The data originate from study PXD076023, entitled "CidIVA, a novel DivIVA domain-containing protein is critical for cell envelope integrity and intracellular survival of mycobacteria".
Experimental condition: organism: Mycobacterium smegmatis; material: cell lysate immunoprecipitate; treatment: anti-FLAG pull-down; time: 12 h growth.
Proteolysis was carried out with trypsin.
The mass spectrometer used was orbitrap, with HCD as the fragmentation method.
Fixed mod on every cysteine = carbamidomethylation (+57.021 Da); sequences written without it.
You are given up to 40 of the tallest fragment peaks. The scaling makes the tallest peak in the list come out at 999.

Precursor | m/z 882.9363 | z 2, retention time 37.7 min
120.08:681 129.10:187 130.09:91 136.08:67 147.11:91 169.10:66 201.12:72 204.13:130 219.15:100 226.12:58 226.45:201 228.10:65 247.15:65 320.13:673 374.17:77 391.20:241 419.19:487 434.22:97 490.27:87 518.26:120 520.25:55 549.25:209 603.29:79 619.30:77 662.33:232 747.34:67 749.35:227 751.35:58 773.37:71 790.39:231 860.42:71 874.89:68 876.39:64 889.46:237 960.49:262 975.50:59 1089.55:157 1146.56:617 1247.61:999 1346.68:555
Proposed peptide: GDFVVTGEAVQIDTEGK, 0.99
Modifications: none; Chemical formula: C76H121N19O29; Bond coverage: 13 of 16; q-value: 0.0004; Order not shown by the fragments: G1-F3, T14-E15
Peak identities:
| m/z | ion |
|---|---|
| 120.08 | imm F |
| 129.10 | y1-H2O |
| 130.09 | y1-NH3 |
| 147.11 | y1 |
| 201.12 | int(VT) |
| 204.13 | y2 |
| 219.15 | int(FV-CO) |
| 247.15 | int(FV) |
| 320.13 | b3 |
| 391.20 | a4 |
| 419.19 | b4 |
| 434.22 | y4 |
| 490.27 | a5 |
| 518.26 | b5 |
| 549.25 | y5 |
| 619.30 | b6 |
| 662.33 | y6 |
| 773.37 | y7-NH3 |
| 790.39 | y7 |
| 889.46 | y8 |
| 960.49 | y9 |
| 1089.55 | y10 |
| 1146.56 | y11 |
| 1247.61 | y12 |
| 1346.68 | y13 |